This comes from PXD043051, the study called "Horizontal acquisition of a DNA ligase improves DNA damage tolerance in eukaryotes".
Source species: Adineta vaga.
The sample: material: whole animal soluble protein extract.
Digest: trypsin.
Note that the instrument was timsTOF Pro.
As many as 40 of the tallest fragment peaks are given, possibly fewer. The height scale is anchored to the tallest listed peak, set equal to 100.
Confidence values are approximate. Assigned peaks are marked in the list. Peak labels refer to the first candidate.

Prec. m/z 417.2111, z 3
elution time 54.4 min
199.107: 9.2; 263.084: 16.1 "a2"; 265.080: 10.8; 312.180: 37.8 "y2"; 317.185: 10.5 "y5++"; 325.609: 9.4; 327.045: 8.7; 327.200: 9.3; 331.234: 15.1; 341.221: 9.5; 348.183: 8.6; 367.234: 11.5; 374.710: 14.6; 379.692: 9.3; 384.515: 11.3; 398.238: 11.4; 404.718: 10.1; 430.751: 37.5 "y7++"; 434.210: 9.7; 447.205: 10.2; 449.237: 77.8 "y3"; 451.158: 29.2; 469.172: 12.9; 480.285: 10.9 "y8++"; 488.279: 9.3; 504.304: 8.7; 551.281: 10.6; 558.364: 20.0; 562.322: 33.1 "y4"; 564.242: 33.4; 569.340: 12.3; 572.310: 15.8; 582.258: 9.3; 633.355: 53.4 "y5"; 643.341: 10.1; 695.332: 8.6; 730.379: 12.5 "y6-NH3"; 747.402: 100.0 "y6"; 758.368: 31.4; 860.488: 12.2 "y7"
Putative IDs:
1. C[+39.9949]FVLNALHHR, probability 75%
Observed mass: 1248.611 Da